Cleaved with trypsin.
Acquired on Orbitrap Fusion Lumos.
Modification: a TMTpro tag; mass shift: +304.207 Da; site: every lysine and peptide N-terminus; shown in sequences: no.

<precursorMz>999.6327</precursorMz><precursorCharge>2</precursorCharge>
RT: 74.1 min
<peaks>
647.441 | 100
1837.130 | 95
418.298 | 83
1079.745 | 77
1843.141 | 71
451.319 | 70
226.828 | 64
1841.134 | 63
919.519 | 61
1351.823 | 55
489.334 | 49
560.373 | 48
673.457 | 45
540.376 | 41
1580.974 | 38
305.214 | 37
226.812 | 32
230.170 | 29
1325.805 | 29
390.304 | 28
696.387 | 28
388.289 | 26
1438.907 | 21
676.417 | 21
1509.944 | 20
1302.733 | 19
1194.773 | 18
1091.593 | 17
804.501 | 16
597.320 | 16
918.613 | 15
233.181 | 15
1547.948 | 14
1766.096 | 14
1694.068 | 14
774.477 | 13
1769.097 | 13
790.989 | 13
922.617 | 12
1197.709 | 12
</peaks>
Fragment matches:
  305.214 tag ion
  390.304 a1
  418.298 b1
  451.319 y1
  489.334 b2
  560.373 b3
  647.441 y3
  673.457 b4
  676.417 b7(2+)
  774.477 b9(2+)
  790.989 y9(2+)
  804.501 b5
  919.519 b6
  1079.745 y4
  1194.773 y5
  1325.805 y6
  1351.823 b7
  1438.907 y7
  1509.944 y8
  1547.948 b9
  1580.974 y9
Sequence: IAALMDKPVK
Reliability: high
Mods: only the fixed ones; Theoretical neutral mass: 1997.2529 Da; Precursor error: -1.0 ppm; Intensity explained: 59%; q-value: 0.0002